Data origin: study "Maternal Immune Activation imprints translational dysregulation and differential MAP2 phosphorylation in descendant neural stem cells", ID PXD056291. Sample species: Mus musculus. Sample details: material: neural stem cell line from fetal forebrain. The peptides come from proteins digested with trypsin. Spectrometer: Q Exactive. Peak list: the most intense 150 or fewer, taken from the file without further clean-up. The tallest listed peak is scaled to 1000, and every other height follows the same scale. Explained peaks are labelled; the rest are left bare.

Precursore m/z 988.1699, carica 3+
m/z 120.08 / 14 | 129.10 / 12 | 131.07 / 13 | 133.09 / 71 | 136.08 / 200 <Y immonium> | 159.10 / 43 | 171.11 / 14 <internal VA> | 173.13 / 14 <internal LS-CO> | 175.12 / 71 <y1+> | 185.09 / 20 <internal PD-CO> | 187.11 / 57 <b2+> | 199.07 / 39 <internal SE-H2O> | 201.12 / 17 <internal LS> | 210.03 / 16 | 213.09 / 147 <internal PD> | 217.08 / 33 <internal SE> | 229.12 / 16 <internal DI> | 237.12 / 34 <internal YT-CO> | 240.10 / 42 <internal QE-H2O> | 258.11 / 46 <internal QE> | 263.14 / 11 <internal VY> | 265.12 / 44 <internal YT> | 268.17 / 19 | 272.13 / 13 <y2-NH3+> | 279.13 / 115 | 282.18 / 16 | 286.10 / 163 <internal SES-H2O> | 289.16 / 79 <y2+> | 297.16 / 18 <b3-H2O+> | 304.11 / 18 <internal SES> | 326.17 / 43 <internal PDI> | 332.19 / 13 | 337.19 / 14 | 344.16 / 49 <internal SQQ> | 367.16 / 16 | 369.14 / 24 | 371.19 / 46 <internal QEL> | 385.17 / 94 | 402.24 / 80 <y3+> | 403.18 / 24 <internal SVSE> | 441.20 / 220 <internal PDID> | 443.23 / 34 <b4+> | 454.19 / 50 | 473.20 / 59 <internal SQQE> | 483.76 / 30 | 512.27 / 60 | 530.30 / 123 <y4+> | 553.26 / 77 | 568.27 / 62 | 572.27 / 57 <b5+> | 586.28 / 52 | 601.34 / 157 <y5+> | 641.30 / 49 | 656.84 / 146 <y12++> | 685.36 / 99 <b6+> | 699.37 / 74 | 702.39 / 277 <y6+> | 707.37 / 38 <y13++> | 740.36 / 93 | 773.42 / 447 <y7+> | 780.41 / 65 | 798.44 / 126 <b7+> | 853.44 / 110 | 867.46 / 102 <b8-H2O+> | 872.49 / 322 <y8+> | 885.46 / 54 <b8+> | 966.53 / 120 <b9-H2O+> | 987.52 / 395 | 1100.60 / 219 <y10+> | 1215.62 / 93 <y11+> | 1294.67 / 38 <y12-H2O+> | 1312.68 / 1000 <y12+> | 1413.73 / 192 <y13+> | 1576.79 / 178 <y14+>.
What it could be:
1. VSQQELLSVSESVYTPDIDVATAQINR | firm
Mods: none
Explained intensity: 77%
Backbone bonds with an ion: 19 of 26
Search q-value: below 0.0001
Protein: DCC-interacting protein 13-beta (Appl2, Q8K3G9)
Residues: 249-275
Taxon: Mus musculus